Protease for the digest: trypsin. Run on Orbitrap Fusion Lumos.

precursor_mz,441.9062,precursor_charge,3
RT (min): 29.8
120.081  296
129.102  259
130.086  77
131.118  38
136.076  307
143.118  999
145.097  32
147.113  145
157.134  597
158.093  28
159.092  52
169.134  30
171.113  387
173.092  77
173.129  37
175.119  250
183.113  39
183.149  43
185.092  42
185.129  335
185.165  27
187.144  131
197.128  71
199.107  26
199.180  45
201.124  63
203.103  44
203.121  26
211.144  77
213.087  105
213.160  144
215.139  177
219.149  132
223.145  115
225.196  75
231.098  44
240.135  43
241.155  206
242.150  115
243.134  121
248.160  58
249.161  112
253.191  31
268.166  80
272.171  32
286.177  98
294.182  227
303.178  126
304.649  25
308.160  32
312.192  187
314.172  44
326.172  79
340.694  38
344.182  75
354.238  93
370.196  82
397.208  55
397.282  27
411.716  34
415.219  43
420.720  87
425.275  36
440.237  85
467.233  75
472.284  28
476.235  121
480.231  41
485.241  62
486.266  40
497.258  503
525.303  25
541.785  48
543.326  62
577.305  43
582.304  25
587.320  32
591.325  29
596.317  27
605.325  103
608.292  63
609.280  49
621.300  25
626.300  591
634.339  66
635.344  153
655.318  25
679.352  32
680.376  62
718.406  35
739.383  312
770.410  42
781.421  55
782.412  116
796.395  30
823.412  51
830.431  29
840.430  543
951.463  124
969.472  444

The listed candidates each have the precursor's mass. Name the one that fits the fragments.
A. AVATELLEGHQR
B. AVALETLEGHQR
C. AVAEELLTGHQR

Best fit: B
Ion types: b and y; matched: 11 for A, 15 for B and 8 for C.

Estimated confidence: 99%
Marked peaks: 143.118 a2, 157.134 internal AL-CO, 158.093 y1-NH3, 171.113 b2, 175.119 y1, 185.129 internal AL, 187.144 internal TL-CO, 197.128 internal TL-H2O, 203.103 internal ET-CO, 213.087 internal ET-H2O, 215.139 internal TL, 231.098 internal ET, 242.150 b3, 243.134 internal LE, 303.178 y2, 304.649 y5-H2O^2, 314.172 internal ALE, 326.172 internal LET-H2O, 344.182 internal LET, 370.196 y6^2, 411.716 y7-H2O^2, 415.219 internal ALET, 420.720 y7^2, 440.237 y3, 476.235 y8-H2O^2, 480.231 y4-NH3, 485.241 y8^2, 497.258 y4, 541.785 y9^2, 577.305 y10^2, 608.292 y5-H2O, 609.280 y5-NH3, 626.300 y5, 739.383 y6, 823.412 y7-NH3, 840.430 y7, 951.463 y8-H2O, 969.472 y8